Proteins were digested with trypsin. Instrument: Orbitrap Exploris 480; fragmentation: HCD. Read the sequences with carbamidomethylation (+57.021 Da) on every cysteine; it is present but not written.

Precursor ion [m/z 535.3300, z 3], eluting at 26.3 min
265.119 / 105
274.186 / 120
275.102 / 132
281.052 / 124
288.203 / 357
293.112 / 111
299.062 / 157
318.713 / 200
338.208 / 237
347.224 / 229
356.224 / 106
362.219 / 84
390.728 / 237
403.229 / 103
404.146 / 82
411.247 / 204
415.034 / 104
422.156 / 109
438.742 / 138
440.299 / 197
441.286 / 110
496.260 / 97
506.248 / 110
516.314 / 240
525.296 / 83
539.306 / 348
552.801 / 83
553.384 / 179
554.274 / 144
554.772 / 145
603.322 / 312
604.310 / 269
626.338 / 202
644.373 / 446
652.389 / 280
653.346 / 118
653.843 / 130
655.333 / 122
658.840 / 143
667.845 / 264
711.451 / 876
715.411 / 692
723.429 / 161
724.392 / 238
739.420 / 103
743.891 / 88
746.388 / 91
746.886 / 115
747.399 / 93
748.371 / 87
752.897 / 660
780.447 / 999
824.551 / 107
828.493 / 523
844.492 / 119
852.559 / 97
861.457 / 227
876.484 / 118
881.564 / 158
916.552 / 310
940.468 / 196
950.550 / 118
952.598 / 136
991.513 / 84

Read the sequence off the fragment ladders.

Neutral precursor mass: 1602.968 Da, from m/z 535.3300 at charge 3+.

y series, reading in from the C-terminus, initial value water plus a proton (19.018):
y2 274.186: +255.168 = a gap consistent with R + V
y3 411.247: +137.061 = H
y4 539.306: +128.059 = Q
y5 652.389: +113.083 = L/I
y6 723.429: +71.040 = A
y7 780.447: +57.018 = G
y9 950.550: +170.103 = a gap consistent with A + V, or G + L/I
Step from the final y ion to the whole peptide (MH+): 653.43 = a gap of unknown composition

b series, read from the N-terminus, starting from a proton (1.007):
b(n) 440.299: +439.292 = a gap of unknown composition
b(n) 553.384: +113.085 = L/I
b(n) 711.451: +158.067 = a gap consistent with A + S, or G + T
b(n) 881.564: +170.113 = a gap consistent with A + V, or G + L/I
b(n) 952.598: +71.034 = A

Across the two ladders, b 553.384 to the complement of y 950.550: 101.05 = T
Across the two ladders, b 711.451 to the complement of y 950.550: 57.02 = G
Across the two ladders, b 711.451 to the complement of y 780.447: 113.08 = L/I

The steps fix [gap 439.292]LTGLGALQH[gap 255.168], where a mass stands for residues that they leave open. Each L may be isoleucine.

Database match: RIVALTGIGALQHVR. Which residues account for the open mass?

439.292 = RIVA (calculated 439.291)
255.168 = VR (calculated 255.170)
The whole peptide comes to 1602.968 Da, against 1602.968 measured.

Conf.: 99%
Ions assigned:
- 274.186: y2
- 318.713: b6-18(2+)
- 347.224: b7-18(2+)
- 356.224: b7(2+)
- 362.219: y6(2+)
- 390.728: y7(2+)
- 411.247: y3
- 440.299: b4
- 441.286: b9(2+)
- 539.306: y4
- 553.384: b5
- 652.389: y5
- 711.451: b7
- 723.429: y6
- 780.447: y7
- 881.564: b9
- 950.550: y9
- 952.598: b10